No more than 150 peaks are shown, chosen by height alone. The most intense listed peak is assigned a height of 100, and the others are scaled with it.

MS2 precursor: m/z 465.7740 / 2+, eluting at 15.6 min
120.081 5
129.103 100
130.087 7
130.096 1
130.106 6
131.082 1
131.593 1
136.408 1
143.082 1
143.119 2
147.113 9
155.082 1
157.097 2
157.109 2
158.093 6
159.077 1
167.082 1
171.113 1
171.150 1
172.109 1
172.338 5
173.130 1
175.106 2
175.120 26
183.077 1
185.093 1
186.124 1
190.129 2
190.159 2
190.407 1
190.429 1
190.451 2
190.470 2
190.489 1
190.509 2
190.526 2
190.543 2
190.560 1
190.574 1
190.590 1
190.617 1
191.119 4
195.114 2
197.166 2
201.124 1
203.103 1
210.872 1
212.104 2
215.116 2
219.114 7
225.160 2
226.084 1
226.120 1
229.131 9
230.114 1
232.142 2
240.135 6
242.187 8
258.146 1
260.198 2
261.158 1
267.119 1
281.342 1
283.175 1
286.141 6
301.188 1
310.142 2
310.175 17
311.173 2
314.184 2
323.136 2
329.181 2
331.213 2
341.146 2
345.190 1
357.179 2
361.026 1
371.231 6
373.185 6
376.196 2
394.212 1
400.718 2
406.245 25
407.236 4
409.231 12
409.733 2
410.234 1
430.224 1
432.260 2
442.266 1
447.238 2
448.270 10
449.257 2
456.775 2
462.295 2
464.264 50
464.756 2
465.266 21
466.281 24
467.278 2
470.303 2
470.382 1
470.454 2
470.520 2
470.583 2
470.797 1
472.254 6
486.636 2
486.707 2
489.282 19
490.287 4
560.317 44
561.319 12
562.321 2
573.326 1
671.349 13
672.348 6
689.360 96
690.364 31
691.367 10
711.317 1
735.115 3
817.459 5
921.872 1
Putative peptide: LKEAGTVGR
Estimated probability: 0.99
PTMs: none; Theoretical neutral mass: 929.5294 Da; Matched intensity: 60%; Backbone bonds with an ion: 8 of 8; Protein: Ketosamine-3-kinase (FN3KRP, Q9HA64); Taxon: Homo sapiens; Observed mass: 929.533 Da
Matched peaks: 129.103: int(VG-28), 130.106: int(VG-28) isotope, 131.082: int(GT-28), 157.097: int(VG), 157.109: y1-18, 158.093: y1-17, 159.077: int(GT), 173.130: int(TV-28), 175.120: y1, 201.124: int(TV), 212.104: int(AGT-18), 215.116: y2-17, 225.160: b2-17, 230.114: int(AGT), 232.142: y2, 240.135: int(KE-18), 242.187: b2, 258.146: int(KE), 311.173: int(KEA-18), 314.184: y3-17, 329.181: int(KEA), 331.213: y3, 371.231: b3, 400.718: y8-17^2+, 409.231: y8^2+, 409.733: y8^2+ isotope, 410.234: y8^2+ 2nd isotope, 432.260: y4, 442.266: b4, 456.775: parent-18^2+, 472.254: y5-17, 489.282: y5, 490.287: y5 isotope, 560.317: y6, 561.319: y6 isotope, 562.321: y6 2nd isotope, 671.349: y7-18, 672.348: y7-18 isotope, 689.360: y7, 690.364: y7 isotope, 691.367: y7 2nd isotope, 817.459: y8

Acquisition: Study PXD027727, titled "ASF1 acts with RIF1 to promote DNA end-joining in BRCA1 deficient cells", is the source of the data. Species: Homo sapiens. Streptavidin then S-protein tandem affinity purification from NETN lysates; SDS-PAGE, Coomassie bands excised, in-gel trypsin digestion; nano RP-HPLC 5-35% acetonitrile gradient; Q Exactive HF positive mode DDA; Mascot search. The digestion used trypsin. Mass spectrometer Q Exactive HF, fragmentation HCD.